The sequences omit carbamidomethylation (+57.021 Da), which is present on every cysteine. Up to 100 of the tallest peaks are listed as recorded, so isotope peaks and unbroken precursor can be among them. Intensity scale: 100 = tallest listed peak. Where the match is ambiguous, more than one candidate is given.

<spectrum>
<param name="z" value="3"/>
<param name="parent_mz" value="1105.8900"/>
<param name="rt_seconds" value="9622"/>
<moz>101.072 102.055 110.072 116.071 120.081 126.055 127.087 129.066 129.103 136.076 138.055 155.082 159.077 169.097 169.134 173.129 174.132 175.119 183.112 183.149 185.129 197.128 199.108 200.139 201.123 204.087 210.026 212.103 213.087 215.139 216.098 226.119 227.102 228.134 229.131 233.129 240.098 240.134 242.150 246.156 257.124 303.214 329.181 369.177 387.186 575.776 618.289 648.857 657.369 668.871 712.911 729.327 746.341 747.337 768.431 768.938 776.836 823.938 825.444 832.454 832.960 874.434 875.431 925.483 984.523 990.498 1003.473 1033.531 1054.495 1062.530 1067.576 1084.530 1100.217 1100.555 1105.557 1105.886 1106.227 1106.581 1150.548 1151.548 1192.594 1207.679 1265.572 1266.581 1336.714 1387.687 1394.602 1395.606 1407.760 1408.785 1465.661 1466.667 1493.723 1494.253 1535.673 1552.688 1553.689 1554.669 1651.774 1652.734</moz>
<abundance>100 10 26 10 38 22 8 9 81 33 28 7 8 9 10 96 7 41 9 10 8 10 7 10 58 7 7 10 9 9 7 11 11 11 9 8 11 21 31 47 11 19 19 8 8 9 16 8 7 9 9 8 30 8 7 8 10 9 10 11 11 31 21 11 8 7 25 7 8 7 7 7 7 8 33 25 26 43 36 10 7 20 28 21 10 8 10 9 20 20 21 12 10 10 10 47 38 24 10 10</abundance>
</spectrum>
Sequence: SLQPDKRLENLLQQVSAEDFEKQNEEAR via the M+1 peak
Reliability: 85%
Other contenders: none close
PTMs: none; Theoretical neutral mass: 3313.6539 Da; Explained intensity: 62%; Bonds covered: 18 of 27; From protein: Dedicator of cytokinesis protein 8 (DOCK8, Q8NF50); Protein positions: 203-230; Neutral mass: 3314.648 Da (M+1 peak)
Interpreted peaks: 101.072 imm. Q, 102.055 imm. E, 120.081 imm. F, 159.077 int. SA, 173.129 a2, 174.132 a2 13C, 175.119 y1, 183.112 b2-H2O, 200.139 int. NL-CO, 201.123 b2, 213.087 int. PD, 226.119 int. QP, 228.134 int. NL, 229.131 y2-NH3, 242.150 int. LQ, 246.156 y2, 257.124 int. QQ, 329.181 b3, 387.186 int. VSAE, 575.776 y9²⁺, 618.289 y5, 729.327 y6-NH3, 746.341 y6, 768.431 b13²⁺, 768.938 b13²⁺ 13C, 776.836 y13²⁺, 823.938 b14-NH3²⁺, 825.444 b7, 832.454 b14²⁺, 832.960 b14²⁺ 13C, 874.434 y7, 875.431 y7 13C, 1003.473 y8, 1067.576 b9, 1105.557 precursor³⁺, 1105.886 precursor³⁺ 13C, 1106.227 precursor³⁺ 13C2, 1150.548 y9, 1151.548 y9 13C, 1265.572 y10, 1266.581 y10 13C, 1387.687 y23²⁺, 1394.602 y11, 1395.606 y11 13C, 1465.661 y12, 1466.667 y12 13C, 1493.723 y25²⁺, 1535.673 y13-NH3, 1552.688 y13, 1553.689 y13 13C, 1651.774 y14

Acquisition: Biological source: Homo sapiens. Experimental condition: material: peripheral blood mononuclear cells; treatment: inflammatory stimulation plus dexamethasone; extract: nuclear proteins; method: Q Exactive LC-MS/MS. Digested with trypsin. The fragments were produced by HCD.